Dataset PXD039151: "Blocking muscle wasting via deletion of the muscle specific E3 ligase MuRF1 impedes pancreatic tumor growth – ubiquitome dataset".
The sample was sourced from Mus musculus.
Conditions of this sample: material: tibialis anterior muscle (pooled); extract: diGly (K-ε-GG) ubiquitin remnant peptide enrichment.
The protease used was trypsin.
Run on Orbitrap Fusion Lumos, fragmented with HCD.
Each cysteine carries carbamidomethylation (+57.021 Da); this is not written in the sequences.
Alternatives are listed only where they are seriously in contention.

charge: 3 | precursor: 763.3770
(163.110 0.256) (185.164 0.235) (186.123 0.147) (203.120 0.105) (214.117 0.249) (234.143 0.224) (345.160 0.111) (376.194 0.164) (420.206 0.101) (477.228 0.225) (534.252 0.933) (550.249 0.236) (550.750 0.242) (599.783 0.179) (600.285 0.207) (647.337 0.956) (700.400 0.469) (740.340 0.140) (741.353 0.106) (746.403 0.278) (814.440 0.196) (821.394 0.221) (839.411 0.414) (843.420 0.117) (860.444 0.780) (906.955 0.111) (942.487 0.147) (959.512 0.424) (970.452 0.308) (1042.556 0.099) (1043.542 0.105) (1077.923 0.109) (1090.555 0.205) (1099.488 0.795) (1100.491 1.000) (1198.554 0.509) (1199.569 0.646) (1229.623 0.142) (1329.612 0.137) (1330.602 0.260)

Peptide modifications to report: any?
No.

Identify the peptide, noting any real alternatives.
* ALGMHETVMEVMVNVLGGGESK, 0.99

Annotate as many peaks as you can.
int VN-CO 186.123
int VN 214.117
y2 234.143
int MVN 345.160
y4 420.206
y5 477.228
y6 534.252
b10++ 550.249
b10++ M+1 550.750
b11++ 599.783
b11++ M+1 600.285
y7 647.337
b7 740.340
y8 746.403
b15++ 821.394
b8 839.411
y9-NH3 843.420
y9 860.444
y10-NH3 942.487
y10 959.512
b9 970.452
y11 1090.555
b10 1099.488
b10 M+1 1100.491
b11 1198.554
b12 1329.612

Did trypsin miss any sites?
Missed cleavages: none.

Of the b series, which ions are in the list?
b7, b8, b9, b10, b11, b12 and b15.